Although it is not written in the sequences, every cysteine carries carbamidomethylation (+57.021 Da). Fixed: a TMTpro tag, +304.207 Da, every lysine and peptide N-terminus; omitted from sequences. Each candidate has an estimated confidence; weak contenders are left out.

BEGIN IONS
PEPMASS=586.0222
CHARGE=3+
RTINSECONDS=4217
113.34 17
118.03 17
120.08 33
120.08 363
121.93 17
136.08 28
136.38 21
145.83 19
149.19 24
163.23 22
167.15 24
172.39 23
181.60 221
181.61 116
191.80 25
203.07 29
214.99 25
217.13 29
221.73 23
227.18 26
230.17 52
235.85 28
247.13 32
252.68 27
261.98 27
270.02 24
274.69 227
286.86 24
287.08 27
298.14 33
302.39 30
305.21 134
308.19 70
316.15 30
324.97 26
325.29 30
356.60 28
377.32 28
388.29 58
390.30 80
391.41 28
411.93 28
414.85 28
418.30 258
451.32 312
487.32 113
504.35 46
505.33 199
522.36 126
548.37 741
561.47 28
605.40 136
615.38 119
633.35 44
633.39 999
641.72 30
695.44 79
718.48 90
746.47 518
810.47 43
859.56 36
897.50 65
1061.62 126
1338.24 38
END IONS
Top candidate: LSQILSDFPK 99%
PTMs: only the fixed ones
Elemental formula: C69[13C]14H136N14[15N]4O22
Theoretical neutral mass: 1755.0428 Da
Precursor mass error: +1.1 ppm
From protein: GTP-binding protein 4 (Gtpbp4, Q99ME9)
Taxon: Mus musculus
Order not fixed by the main ion series: none
Peak assignments: immonium F 120.08; internal SD 203.07; internal IL 227.18; y2++ 274.69; internal LSD-H2O 298.14; intact tag 305.21; internal LSD 316.15; a1 390.30; b1 418.30; y1 451.32; b2-H2O 487.32; b2 505.33; y2 548.37; a3 605.40; b3-H2O 615.38; b3 633.39; y3 695.44; a4 718.48; b4 746.47; y4 810.47; b5 859.56; y5 897.50; b7 1061.62

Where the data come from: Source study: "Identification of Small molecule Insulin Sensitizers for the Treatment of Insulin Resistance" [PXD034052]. Origin (species): Mus musculus. Reduction, alkylation, SP3 cleanup, trypsin/Lys-C digestion, TMTpro-16plex labelling, pooling, basic pH reverse-phase fractionation (24 fractions, 12 analysed), stage-tip desalting, LC-MS/MS on Orbitrap Eclipse. The sample: multiplex: pooled TMTpro-16plex channels of mixed experimental conditions. Digestion enzyme: trypsin. Recorded with HCD fragmentation (instrument: Orbitrap Eclipse).